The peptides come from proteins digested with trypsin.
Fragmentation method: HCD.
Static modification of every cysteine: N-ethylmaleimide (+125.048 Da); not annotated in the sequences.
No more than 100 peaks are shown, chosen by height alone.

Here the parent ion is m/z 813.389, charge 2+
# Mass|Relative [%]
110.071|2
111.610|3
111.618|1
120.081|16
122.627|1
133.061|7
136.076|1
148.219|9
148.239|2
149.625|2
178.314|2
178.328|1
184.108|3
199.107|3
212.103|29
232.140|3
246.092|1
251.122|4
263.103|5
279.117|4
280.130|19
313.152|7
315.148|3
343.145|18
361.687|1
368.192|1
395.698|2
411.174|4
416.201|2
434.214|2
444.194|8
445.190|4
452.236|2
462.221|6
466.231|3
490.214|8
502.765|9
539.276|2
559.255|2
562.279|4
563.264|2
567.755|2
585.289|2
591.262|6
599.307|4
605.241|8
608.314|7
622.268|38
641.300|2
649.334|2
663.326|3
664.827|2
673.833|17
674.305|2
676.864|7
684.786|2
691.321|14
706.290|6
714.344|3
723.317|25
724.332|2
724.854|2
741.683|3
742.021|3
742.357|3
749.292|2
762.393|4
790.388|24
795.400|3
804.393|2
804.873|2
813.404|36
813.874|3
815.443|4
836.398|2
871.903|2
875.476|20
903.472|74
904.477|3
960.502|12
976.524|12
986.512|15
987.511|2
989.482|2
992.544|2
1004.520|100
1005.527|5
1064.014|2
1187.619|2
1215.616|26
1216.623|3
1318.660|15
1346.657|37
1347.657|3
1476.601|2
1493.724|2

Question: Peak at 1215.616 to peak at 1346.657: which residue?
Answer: The gap equals 131.041 and corresponds to methionine (M), which has a residue mass of 131.040.

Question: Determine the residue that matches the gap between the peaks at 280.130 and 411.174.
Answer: For a gap of 131.044, the match is methionine (M), with residue mass 131.040.

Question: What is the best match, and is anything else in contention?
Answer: RNYQEVITPNMFN (confidence 99%)

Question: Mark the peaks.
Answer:
1004.52  b8+
903.47  b7+
622.27  y5+
1346.66  b11+
212.10  int. PN
1215.62  b10+
723.32  y6+
790.39  b6+
875.48  a7+
280.13  y2+
343.15  int. PNM
673.83  b11++
120.08  imm F
1318.66  a11+
986.51  b8-H2O+
691.32  b5+
976.52  a8+
502.77  b8++
605.24  y5-NH3+
444.19  int. TPNM
490.21  int. PNMF
133.06  y1+
313.15  int. TPN
608.31  b10++
706.29  y6-NH3+
1005.53  b8+ M+1
263.10  y2-NH3+
279.12  int. MF
599.31  b10-H2O++
562.28  b4+
251.12  int. MF-CO
411.17  y3+
762.39  a6+
904.48  b7+ M+1
663.33  a5+
1347.66  b11+ M+1
184.11  int. PN-CO
199.11  int. TP
1216.62  b10+ M+1
452.24  b7++
664.83  b11-H2O++
804.39  prec-H2O++
1493.72  b12+
836.40  y7+
804.87  prec-NH3++
416.20  b3-H2O+
395.70  b6++
987.51  b8-H2O+ M+1
434.21  b3+
1187.62  a10+
246.09  int. NM
136.08  imm Y

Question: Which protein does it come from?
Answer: Threonine--tRNA ligase, cytoplasmic (AAT19DRAFT_15848, A0A2T0A512, Rhodotorula toruloides), residues 415 to 427; the same sequence is also encoded elsewhere (other genes: 3).

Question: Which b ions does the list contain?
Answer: b3, b4, b5, b6, b7, b8, b10, b11 and b12.